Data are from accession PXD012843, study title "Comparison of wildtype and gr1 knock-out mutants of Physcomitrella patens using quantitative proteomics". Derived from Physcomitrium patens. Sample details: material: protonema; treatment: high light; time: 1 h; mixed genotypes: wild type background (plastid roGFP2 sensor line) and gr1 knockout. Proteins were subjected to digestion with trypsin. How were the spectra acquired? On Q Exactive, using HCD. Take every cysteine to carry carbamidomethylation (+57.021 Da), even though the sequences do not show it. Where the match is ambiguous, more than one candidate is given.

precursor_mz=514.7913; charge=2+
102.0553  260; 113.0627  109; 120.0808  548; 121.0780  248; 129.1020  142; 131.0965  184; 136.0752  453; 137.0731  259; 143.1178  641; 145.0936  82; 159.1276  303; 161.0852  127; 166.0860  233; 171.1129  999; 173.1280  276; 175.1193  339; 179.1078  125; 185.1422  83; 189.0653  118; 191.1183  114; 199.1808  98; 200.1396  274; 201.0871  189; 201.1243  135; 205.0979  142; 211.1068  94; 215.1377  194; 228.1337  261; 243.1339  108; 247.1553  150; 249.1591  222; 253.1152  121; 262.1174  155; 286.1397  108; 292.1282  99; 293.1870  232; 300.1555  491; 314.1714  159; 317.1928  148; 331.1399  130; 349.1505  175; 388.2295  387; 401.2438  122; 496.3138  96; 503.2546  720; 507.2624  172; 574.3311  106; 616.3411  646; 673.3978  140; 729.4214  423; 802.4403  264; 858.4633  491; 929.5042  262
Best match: VAELIDAAAR
Assignment confidence: 0.99
Modified residues: none
Formula: C44H77N13O15
Monoisotopic mass: 1027.5662 Da
Precursor mass error: +1.8 ppm
Matched intensity: 49%
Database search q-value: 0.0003
From protein: PsbP C-terminal domain-containing protein (LOC112278852, A0A2K1L2L6)
Location: 224-233
Observed mass: 1027.568 Da
Peak assignments: {"102.0553": "Imm-E", "143.1178": "a2", "171.1129": "b2", "175.1193": "y1", "201.0871": "int(AE)", "215.1377": "int(EL-CO)", "243.1339": "int(EL)", "300.1555": "b3", "314.1714": "int(AEL)", "317.1928": "y3", "388.2295": "y4", "503.2546": "y5", "616.3411": "y6", "729.4214": "y7", "858.4633": "y8", "929.5042": "y9"}